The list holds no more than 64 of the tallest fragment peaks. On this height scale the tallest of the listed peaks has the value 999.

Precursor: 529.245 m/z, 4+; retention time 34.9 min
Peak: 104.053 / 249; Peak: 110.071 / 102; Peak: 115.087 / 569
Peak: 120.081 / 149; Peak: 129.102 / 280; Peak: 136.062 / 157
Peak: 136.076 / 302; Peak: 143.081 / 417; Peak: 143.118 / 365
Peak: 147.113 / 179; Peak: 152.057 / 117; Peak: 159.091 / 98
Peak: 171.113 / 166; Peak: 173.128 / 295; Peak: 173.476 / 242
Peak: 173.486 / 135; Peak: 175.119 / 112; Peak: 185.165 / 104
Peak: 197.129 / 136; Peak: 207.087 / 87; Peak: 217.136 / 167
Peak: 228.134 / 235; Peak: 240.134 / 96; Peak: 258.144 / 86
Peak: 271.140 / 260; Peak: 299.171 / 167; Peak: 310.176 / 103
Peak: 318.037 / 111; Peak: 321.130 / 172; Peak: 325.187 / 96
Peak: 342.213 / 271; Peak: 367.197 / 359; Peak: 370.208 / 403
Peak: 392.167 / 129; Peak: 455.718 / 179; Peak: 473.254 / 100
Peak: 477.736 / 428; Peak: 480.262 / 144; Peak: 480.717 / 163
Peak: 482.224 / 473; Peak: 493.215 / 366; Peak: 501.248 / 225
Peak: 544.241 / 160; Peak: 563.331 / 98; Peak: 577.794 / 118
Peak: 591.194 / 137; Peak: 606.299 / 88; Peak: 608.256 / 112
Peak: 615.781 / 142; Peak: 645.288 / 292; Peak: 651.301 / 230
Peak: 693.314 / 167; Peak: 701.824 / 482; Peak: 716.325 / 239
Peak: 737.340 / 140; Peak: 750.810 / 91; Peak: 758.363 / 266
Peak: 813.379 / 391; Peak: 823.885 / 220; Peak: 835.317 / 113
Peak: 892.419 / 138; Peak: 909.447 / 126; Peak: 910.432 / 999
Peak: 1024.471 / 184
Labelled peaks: 147.113 is y1; 310.176 is y2; 367.197 is y3; 482.224 is y4; 645.288 is y5; 716.325 is y6; 813.379 is y7; 910.432 is y8; 455.718 is y8 2+; 1024.471 is y9; 750.810 is y13 2+; 143.081 is b2; 271.140 is b4; 370.208 is b5; 501.248 is b6; 129.102 is y1-H2O; 615.781 is y11-H2O 2+; 701.824 is y13-H3PO4 2+; 758.363 is y14-H3PO4 2+; 823.885 is y15-H3PO4 2+; 115.087 is a2; 342.213 is a5; 473.254 is a6; 228.134 is internal AGV; 299.171 is internal AAGV; 544.241 is internal PPAYN[Deamidated]; 104.053 is Imm-M; 110.071 is Imm-H; 136.076 is Imm-Y
Assignment: AAAGVMIT[Phospho]ASHNPPAYN[Deamidated]GYK
Posterior probability: 90%
PTMs: phosphorylation on T8 and deamidation on N17
Theoretical neutral mass: 2112.9340 Da
Bonds covered: 14 of 19
Protein match: phosphoglucomutase (alpha-D-glucose-1,6-bisphosphate-dependent) (K1I37_19615, T0BS99)
Taxon: Alicyclobacillus acidoterrestris
Measured neutral mass: 2112.951 Da
Residues whose order the peaks leave open: A3-G4, T8-H11

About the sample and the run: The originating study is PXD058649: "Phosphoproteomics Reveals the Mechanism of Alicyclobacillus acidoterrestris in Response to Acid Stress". Sample organism: Alicyclobacillus acidoterrestris. Cells ground in liquid nitrogen, lysed in urea buffer, TCA precipitated, trypsin digested, reduced and alkylated; phosphopeptides enriched; LC-MS/MS on Q Exactive HF. Sample details: material: cells; medium: AAM medium. For digestion, trypsin was used. These are HCD spectra acquired on Q Exactive HF.